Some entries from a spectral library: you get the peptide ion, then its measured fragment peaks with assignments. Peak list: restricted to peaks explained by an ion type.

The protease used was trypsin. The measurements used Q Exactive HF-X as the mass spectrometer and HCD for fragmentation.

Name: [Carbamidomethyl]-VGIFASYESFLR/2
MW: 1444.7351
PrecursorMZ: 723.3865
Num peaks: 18
120.083 14 imm. F
129.104 52 a1
136.077 11 imm. Y
175.121 7 y1
186.126 17 a2
214.121 100 b2
233.169 4 int. IF-28
261.161 4 int. IF
299.211 5 a3
327.206 28 b3
474.278 8 b4
522.310 7 y4
814.418 9 y6
901.452 25 y7
972.490 29 y8
1119.560 55 y9
1232.656 13 y10
1289.667 17 y11
Est. probability: 85%

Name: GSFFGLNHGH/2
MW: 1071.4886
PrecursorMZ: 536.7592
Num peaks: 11
110.073 10 imm. H
120.082 100 imm. F
145.062 7 b2
213.102 8 y2
274.122 24 b3-18
350.162 10 y3
391.196 8 y7^2
464.207 8 y4
577.288 5 y5
634.314 32 y6
781.384 21 y7
Est. probability: 99%